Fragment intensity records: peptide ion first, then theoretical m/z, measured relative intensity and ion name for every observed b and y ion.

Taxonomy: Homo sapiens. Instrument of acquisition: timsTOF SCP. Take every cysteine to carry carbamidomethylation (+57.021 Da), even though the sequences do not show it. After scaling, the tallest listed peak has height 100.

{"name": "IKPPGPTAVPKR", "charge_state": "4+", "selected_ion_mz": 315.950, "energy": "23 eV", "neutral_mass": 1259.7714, "peaks": [[303.214, 23, "y2"], [400.267, 100, "y3"], [461.777, 32, "y9++"], [499.335, 49, "y4"], [510.303, 39, "y10++"], [570.372, 13, "y5"], [671.420, 24, "y6"], [691.414, 45, "b7"]]}

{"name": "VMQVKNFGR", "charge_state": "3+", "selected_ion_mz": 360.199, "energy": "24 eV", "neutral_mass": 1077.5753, "peaks": [[232.140, 27, "y2"], [311.177, 46, "y5++"], [359.175, 28, "b3"], [360.711, 28, "y6++"], [379.209, 29, "y3"], [490.261, 4, "y8++"], [493.252, 100, "y4"], [621.347, 46, "y5"], [720.415, 41, "y6"], [848.474, 11, "y7"]]}

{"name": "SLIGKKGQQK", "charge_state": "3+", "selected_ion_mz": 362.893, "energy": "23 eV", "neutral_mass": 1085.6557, "peaks": [[314.213, 36, "b6++"], [358.724, 77, "y6++"], [387.235, 100, "y7++"], [443.777, 60, "y8++"], [460.251, 32, "y4"], [588.346, 30, "y5"], [716.441, 27, "y6"], [773.463, 23, "y7"]]}

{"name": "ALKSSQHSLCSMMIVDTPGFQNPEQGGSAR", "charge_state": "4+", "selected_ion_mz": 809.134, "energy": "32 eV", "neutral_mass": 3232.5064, "peaks": [[390.210, 21, "y4"], [401.196, 88, "y8++"], [420.222, 100, "b8++"], [447.231, 53, "y5"], [522.247, 61, "y10++"], [575.290, 57, "y6"], [595.781, 46, "y11++"], [615.346, 18, "b6"], [665.816, 52, "b12++"], [672.818, 81, "y13++"], [704.332, 36, "y7"], [731.336, 61, "b13++"], [801.385, 41, "y8"], [886.932, 24, "y17++"], [894.926, 35, "b16++"], [915.428, 47, "y9"], [945.450, 75, "b17++"], [1022.487, 64, "b19++"], [1043.486, 31, "y10"]]}

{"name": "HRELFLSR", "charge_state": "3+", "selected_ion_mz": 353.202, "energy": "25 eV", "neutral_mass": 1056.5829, "peaks": [[212.109, 72, "b3++"], [262.151, 84, "y2"], [294.167, 56, "b2"], [375.235, 100, "y3"], [423.210, 54, "b3"], [460.769, 76, "y7++"], [522.303, 45, "y4"], [536.294, 69, "b4"], [635.388, 47, "y5"], [683.362, 11, "b5"], [764.430, 59, "y6"]]}

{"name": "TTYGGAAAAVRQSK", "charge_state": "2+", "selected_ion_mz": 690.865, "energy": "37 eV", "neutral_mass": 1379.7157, "peaks": [[423.187, 38, "b4"], [617.373, 100, "y5"], [688.410, 43, "y6"], [830.484, 40, "y8"], [958.543, 80, "y10"], [1015.564, 17, "y11"]]}

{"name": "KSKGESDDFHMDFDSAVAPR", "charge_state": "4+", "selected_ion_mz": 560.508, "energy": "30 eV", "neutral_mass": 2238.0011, "peaks": [[216.134, 37, "b2"], [272.172, 45, "y2"], [343.209, 66, "y3"], [344.229, 49, "b3"], [401.251, 22, "b4"], [424.193, 44, "b8++"], [442.277, 82, "y4"], [513.314, 40, "y5"], [566.257, 73, "b10++"], [600.346, 58, "y6"], [617.325, 28, "b6"], [623.288, 77, "y11++"], [689.291, 56, "b12++"], [715.373, 31, "y7"], [732.352, 54, "b7"], [811.849, 42, "y14++"], [820.338, 35, "b14++"], [847.379, 28, "b8"], [855.365, 30, "y15++"], [863.854, 100, "b15++"], [977.469, 8, "y9"], [994.448, 47, "b9"]]}

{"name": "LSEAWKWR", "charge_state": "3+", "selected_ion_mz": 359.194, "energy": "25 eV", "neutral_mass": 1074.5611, "peaks": [[358.192, 94, "b6++"], [361.198, 37, "y2"], [489.293, 100, "y3"], [675.373, 41, "y4"], [746.410, 41, "y5"]]}

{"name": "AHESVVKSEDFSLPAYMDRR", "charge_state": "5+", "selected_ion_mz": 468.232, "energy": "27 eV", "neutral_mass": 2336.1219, "peaks": [[209.103, 42, "b2"], [331.220, 47, "y2"], [338.146, 27, "b3"], [370.679, 51, "y5++"], [406.198, 57, "y6++"], [425.178, 32, "b4"], [454.724, 100, "y7++"], [484.246, 42, "b9++"], [524.246, 9, "b5"], [541.759, 26, "b10++"], [554.782, 27, "y9++"], [577.287, 17, "y4"], [615.293, 27, "b11++"], [623.315, 14, "b6"], [715.352, 21, "b13++"], [740.351, 23, "y5"], [1000.499, 8, "y17++"], [1082.511, 25, "b10"]]}

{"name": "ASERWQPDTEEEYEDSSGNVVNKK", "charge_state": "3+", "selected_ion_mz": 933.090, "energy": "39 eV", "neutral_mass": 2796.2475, "peaks": [[389.251, 100, "y3"], [466.762, 44, "y9++"], [485.723, 41, "b8++"], [488.319, 17, "y4"], [536.246, 61, "b9++"], [588.796, 74, "y11++"], [600.768, 36, "b10++"], [630.299, 34, "b5"], [665.289, 43, "b11++"], [670.328, 18, "y12++"], [701.430, 27, "y6"], [729.810, 58, "b12++"], [758.358, 70, "b6"], [758.452, 32, "y7"], [845.484, 46, "y8"], [932.516, 23, "y9"], [970.438, 8, "b8"], [1047.543, 42, "y10"], [1048.919, 25, "b18++"], [1339.649, 39, "y12"]]}

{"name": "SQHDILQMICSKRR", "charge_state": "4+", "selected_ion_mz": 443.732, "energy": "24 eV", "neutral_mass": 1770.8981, "peaks": [[353.157, 37, "b3"], [468.184, 68, "b4"], [475.755, 69, "y7++"], [539.784, 100, "y8++"], [581.268, 46, "b5"], [596.326, 60, "y9++"], [652.868, 51, "y10++"], [694.352, 41, "b6"], [710.382, 73, "y11++"], [721.350, 7, "b12++"], [953.451, 7, "b8"]]}